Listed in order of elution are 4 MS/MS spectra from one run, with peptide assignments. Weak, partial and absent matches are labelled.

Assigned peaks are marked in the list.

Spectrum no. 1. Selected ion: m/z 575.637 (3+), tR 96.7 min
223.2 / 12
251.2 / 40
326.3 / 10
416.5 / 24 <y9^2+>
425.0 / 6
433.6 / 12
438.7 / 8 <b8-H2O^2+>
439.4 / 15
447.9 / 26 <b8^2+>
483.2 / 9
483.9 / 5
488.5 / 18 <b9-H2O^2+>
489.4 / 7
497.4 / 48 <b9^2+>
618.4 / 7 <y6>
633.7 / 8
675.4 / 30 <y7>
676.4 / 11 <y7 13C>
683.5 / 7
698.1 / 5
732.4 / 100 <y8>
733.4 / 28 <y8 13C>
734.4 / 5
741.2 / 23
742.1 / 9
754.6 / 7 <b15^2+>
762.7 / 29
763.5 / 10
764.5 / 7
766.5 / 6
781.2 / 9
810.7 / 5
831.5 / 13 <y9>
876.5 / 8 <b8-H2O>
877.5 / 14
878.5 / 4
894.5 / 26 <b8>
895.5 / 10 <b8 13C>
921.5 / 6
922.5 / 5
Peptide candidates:
* QPHVN[Deamidated]GFLVGGASLEAK [90%]
PTMs: deamidation on N5
Bonds covered: 5 of 16
Precursor neutral mass: 1723.889 Da

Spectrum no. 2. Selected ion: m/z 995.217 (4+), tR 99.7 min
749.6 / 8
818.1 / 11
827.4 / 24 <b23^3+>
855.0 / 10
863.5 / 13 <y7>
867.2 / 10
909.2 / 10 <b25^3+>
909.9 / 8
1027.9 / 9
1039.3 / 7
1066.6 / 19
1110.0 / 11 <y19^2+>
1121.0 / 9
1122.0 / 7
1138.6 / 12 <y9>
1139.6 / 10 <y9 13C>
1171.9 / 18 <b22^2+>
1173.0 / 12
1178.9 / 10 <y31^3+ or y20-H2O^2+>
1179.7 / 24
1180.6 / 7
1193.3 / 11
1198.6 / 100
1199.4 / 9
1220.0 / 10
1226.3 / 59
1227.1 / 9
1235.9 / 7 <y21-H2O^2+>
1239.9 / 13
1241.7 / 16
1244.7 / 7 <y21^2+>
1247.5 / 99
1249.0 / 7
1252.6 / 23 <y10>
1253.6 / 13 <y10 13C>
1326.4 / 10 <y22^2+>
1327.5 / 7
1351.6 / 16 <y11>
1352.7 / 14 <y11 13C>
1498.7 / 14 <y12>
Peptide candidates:
* THM[Oxidation]GPLEDSGSVVYLRPETAQGHFVNFQNC[Carbamidomethyl]QQASR at M+1 [70%]
Precursor neutral mass: 3976.839 Da (M+1 peak)

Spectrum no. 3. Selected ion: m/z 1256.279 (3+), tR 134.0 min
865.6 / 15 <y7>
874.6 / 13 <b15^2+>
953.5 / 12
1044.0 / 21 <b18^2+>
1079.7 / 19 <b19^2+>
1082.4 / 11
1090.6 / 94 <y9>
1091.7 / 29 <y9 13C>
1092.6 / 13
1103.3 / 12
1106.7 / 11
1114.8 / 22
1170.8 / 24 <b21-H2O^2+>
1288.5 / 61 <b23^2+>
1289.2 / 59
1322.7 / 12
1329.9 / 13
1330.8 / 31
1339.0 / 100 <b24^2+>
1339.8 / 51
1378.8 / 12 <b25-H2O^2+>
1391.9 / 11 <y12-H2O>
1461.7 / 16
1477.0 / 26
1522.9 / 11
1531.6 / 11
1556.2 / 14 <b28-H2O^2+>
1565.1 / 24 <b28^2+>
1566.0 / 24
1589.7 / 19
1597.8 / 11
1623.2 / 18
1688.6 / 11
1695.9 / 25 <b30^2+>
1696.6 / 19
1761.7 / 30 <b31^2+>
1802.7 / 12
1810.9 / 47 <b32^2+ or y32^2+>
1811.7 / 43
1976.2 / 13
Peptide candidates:
* M[Oxidation]VILVDDEDREN[Deamidated]EGDLILAAEFATPQNINFMVK [65%]
Precursor neutral mass: 3765.815 Da

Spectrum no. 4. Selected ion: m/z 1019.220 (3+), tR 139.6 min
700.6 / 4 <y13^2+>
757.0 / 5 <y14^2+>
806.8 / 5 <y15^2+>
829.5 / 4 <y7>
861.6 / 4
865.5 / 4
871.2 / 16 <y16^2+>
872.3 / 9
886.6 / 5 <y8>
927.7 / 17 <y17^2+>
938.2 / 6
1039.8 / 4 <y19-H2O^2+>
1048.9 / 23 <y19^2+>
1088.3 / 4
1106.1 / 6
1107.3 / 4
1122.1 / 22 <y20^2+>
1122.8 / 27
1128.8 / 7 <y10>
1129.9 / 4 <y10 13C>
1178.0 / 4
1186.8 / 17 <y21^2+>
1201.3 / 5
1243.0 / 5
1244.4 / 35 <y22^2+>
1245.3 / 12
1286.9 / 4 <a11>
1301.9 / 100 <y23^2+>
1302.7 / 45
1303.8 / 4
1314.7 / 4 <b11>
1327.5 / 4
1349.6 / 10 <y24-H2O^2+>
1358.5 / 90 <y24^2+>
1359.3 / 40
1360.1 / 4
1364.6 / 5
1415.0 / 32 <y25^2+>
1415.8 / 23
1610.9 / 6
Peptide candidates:
* LLIIDDEFELLEVLSAILEGSTSEIHR at M+1 [99%]
PTMs: none
Bonds covered: 15 of 26
Precursor neutral mass: 3054.638 Da (M+1 peak)

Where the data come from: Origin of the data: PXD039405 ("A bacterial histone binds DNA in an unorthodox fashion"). The sample: organism: Bdellovibrio bacteriovorus; material: cells; extract: sucrose gradient top fraction (soluble cytosolic proteins); method: LTQ Orbitrap Velos, CID, 120 min stepped gradient. Protein digestion was performed with trypsin. The fragments were produced by CID. Fragment m/z values are accurate only to about 0.5.